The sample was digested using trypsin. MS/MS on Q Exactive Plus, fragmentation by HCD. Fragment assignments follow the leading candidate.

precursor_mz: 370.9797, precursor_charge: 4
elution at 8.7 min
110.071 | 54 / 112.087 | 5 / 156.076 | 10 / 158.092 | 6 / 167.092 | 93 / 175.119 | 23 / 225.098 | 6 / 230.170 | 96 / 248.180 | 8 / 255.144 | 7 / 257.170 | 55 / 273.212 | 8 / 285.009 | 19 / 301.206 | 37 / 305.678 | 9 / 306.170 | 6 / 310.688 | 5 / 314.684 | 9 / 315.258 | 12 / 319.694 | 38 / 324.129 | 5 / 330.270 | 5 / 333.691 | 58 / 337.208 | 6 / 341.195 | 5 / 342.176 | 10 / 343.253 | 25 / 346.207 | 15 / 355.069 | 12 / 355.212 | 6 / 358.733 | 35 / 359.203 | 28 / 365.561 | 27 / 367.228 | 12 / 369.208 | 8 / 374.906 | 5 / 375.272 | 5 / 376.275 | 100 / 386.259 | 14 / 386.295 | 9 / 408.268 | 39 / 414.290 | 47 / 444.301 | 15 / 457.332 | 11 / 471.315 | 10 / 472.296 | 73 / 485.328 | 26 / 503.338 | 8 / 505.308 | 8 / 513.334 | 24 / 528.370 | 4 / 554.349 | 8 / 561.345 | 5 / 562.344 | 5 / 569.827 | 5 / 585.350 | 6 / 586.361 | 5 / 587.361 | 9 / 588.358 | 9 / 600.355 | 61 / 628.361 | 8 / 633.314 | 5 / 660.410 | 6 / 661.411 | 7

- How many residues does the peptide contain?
  It has 8 residues.

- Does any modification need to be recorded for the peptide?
  Yes, it bears a TMT 6/10/11-plex tag on the N-terminus, carbamidomethylation on H3 and a TMT 6/10/11-plex tag on K5.

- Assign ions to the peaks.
  175.119,y1 +R
359.203,y3 +PS
358.733,y4(2+) +K(tmt)
408.268,y5(2+) +V
505.308,y6(2+) +H(cam)
337.208,y6(3+)
569.827,y7(2+) +E
343.253,b1 +(tmt)-I
472.296,b2 +E
333.691,b3(2+) +H(cam)
374.906,b5(3+) +VK(tmt)
158.092,y1-NH3
341.195,y3-H2O
342.176,y3-NH3
315.258,a1
444.301,a2
110.071,imm. H
112.087,imm. R-NH3
230.170,tag ion

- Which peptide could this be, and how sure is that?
  (tmt)-IEH(cam)VK(tmt)PSR (strong)